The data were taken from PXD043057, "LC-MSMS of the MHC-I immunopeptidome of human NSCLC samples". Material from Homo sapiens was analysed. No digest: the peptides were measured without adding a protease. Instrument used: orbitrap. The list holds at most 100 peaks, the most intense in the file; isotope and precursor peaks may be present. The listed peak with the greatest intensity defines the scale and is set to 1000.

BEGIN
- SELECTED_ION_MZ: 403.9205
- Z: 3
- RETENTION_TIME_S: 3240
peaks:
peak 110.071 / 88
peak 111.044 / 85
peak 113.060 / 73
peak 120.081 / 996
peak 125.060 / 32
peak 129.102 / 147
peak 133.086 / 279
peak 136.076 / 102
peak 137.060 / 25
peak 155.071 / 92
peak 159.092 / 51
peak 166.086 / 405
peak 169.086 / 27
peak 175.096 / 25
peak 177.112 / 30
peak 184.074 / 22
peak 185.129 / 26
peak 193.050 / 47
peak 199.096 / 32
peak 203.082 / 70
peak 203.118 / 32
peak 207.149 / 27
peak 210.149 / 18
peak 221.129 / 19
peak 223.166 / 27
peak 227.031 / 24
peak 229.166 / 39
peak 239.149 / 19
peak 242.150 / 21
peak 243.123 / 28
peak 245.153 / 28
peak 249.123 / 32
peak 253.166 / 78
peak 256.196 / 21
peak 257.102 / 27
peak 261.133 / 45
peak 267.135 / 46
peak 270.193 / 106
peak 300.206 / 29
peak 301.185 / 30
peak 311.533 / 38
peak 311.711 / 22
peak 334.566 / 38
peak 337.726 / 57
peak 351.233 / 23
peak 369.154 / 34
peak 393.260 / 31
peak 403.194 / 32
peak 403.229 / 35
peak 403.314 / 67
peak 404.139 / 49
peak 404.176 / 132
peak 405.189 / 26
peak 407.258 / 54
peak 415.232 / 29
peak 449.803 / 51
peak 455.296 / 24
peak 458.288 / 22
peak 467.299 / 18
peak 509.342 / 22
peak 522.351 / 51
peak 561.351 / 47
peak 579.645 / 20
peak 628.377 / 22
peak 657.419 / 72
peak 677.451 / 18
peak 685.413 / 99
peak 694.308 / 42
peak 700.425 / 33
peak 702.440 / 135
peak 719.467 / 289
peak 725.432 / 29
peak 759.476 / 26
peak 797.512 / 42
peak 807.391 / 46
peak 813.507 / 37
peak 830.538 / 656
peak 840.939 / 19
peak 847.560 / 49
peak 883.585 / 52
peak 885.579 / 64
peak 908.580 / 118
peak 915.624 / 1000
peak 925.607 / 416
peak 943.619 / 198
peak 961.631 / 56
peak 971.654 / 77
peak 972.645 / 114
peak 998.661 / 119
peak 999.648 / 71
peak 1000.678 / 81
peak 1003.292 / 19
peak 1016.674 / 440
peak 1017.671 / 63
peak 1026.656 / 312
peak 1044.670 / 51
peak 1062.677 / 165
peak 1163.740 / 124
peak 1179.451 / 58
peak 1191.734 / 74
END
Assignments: 120.081 (imm. F), 136.076 (imm. Y), 166.086 (y1+), 249.123 (y2-H2O+), 253.166 (b2-NH3+), 267.135 (y2+), 270.193 (b2+), 407.258 (b6-NH3++), 522.351 (b4-NH3+), 561.351 (int LRYK), 685.413 (b5-NH3+), 702.440 (b5+), 813.507 (b6-NH3+), 830.538 (b6+), 915.624 (a7+), 925.607 (b7-H2O+), 943.619 (b7+), 1016.674 (a8+), 1017.671 (a8+ isotope), 1026.656 (b8-H2O+), 1044.670 (b8+)
Top hit: IRLRYKLTF 0.99
Formula: C58H96N16O12
Monoisotopic mass: 1208.7394 Da
Precursor mass error: +0.3 ppm
Matched intensity: 56%
Cleavages seen: 5 of 8
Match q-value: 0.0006
Source protein: ADP-ribosylation factor-binding protein GGA2 (GGA2, Q9UJY4)
Neutral mass: 1208.740 Da